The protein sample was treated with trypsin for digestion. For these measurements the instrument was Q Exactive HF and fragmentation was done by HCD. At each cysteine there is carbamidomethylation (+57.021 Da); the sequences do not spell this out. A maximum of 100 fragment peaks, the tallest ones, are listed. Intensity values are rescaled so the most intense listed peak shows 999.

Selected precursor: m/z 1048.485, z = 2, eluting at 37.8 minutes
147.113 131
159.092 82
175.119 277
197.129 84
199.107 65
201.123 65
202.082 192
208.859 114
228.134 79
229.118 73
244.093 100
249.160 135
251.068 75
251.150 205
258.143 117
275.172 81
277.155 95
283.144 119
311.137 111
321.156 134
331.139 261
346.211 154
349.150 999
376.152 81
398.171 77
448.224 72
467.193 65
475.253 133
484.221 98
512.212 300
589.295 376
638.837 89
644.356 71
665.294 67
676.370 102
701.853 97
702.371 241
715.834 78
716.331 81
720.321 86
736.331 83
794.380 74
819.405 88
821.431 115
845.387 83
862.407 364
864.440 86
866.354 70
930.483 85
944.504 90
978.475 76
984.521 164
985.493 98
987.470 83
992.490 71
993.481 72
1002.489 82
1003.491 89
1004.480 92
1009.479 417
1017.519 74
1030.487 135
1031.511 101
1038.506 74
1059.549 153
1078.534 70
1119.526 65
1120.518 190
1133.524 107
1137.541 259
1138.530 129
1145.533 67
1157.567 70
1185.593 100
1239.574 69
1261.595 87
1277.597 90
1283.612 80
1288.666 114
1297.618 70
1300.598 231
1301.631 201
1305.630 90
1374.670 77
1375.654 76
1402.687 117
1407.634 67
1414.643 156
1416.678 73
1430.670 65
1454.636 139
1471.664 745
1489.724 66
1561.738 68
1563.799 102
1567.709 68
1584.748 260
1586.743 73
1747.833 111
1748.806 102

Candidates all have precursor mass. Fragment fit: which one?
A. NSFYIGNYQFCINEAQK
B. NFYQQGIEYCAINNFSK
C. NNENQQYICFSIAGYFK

Select A (NSFYIGNYQFCINEAQK). The b and y ion matches total 17 for A, 1 for B and 1 for C.

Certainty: 99%
Explained peaks:
147.113 y1
202.082 b2
228.134 internal IN
244.093 internal NE
249.160 internal YI-CO
258.143 y2-NH3
275.172 y2
277.155 internal YI
283.144 internal FY-CO
311.137 internal FY
321.156 a3
331.139 b3-H2O
346.211 y3
349.150 b3
398.171 internal SFY
475.253 y4
484.221 a4
512.212 b4
589.295 y5
665.294 b6-NH3
702.371 y6
736.331 y12 2+
845.387 y7-NH3
862.407 y7
1009.479 y8
1119.526 y9-H2O
1120.518 y9-NH3
1137.541 y9
1300.598 y10
1414.643 y11
1454.636 y12-NH3
1471.664 y12
1567.709 y13-NH3
1584.748 y13
Apparently also in the isolation window: QLEADYLQMQEDLAAAER/2 at m/z 1047.49, with y1 175.119, b6 720.321, y9 1002.489, y10 1133.524, y12 1374.670